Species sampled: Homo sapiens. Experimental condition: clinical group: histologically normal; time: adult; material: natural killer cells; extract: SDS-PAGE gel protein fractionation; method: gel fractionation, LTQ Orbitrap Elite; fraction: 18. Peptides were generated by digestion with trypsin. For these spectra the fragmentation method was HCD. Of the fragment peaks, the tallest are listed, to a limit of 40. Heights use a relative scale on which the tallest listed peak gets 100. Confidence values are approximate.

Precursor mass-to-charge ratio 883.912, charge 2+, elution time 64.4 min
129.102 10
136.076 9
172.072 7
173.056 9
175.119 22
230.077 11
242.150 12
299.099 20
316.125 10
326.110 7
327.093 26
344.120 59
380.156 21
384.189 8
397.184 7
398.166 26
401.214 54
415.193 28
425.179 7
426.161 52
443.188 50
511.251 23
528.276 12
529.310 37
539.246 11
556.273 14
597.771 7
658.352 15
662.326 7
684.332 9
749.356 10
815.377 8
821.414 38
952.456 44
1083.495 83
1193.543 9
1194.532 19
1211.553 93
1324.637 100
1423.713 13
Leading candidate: N(deam)GGNVLQMMYEKPER
Est. probability: 90%
Other candidates: NGGN(deam)VLQMMYEKPER [10%]
Modifications: deamidation on N1
Chemical formula: C74H119N21O25S2
Calculated mass: 1765.8127 Da
Intensity explained: 88%
Bond coverage: 12 of 14
From protein: Deoxycytidine kinase (DCK, P27707)
Residues: 77-91
Taxon: Homo sapiens
Order taken from the database: N1-G2, P13-E14
What each peak is, taking the likeliest candidate: 1324.64 [y10] | 1211.55 [y9] | 1083.50 [y8] | 344.12 [b4] | 401.21 [y3] | 426.16 [b5-NH3] | 443.19 [b5] | 952.46 [y7] | 821.41 [y6] | 529.31 [y4] | 415.19 [a5] | 327.09 [b4-NH3] | 175.12 [y1] | 1194.53 [y9-NH3] | 658.35 [y5] | 556.27 [b6] | 1423.71 [y11] | 242.15 [internal-LQ] | 528.28 [a6] | 539.25 [b6-NH3] | 230.08 [b3] | 316.13 [a4] | 684.33 [b7] | 1193.54 [y9-H2O] | 136.08 [Y immonium] | 173.06 [b2] | 384.19 [y3-NH3] | 815.38 [b8] | 326.11 [b4-H2O] | 597.77 [y9-NH3++] | 172.07 [internal-GN] | 425.18 [b5-H2O]